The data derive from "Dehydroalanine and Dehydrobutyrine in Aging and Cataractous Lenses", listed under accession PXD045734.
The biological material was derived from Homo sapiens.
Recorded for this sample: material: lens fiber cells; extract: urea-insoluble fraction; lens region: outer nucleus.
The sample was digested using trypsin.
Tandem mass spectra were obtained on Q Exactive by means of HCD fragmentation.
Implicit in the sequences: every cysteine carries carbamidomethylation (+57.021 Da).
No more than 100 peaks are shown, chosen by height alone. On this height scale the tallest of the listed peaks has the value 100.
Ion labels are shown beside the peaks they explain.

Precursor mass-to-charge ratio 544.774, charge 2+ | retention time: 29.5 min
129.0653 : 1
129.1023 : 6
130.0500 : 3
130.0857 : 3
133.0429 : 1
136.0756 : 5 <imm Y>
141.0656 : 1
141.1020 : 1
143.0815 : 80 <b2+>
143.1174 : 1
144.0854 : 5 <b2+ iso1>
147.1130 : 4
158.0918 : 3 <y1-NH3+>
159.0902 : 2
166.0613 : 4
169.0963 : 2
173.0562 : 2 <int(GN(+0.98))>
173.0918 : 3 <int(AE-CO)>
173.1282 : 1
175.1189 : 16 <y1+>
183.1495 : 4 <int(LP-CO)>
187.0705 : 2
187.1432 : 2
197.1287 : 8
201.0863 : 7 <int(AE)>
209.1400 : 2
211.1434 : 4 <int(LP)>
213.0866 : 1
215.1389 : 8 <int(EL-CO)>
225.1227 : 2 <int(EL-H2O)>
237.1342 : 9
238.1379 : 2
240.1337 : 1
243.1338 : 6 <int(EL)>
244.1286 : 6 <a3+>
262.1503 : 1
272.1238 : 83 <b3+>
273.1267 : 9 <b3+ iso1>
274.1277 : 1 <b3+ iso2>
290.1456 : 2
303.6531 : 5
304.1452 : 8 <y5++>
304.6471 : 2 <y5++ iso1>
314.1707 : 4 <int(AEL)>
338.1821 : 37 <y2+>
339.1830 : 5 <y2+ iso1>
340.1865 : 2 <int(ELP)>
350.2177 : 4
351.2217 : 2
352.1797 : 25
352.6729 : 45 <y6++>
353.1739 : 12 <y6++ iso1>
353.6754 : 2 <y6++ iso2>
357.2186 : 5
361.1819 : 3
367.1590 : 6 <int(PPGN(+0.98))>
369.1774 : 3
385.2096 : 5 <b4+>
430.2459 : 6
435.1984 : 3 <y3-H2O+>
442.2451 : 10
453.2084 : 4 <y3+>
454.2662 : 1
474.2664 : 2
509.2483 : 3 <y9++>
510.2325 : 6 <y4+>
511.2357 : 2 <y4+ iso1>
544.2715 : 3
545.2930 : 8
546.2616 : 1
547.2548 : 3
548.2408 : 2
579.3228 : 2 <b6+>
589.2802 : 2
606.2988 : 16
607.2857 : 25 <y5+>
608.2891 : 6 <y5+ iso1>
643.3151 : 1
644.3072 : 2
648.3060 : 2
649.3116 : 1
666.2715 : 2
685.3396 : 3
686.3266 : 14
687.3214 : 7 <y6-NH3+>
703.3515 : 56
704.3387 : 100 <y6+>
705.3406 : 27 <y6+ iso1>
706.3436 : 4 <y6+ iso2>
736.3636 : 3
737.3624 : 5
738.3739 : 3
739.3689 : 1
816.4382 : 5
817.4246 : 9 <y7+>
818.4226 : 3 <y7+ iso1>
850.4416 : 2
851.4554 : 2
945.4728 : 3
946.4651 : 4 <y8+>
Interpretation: AAELPPGN(+0.98)YR
Confidence: confident
Formula: C48H73N13O16
Calculated mass: 1087.5298 Da
Explained intensity: 68%
Bond coverage: 9 of 9
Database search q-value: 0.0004
Species: Homo sapiens
Neutral mass: 1087.533 Da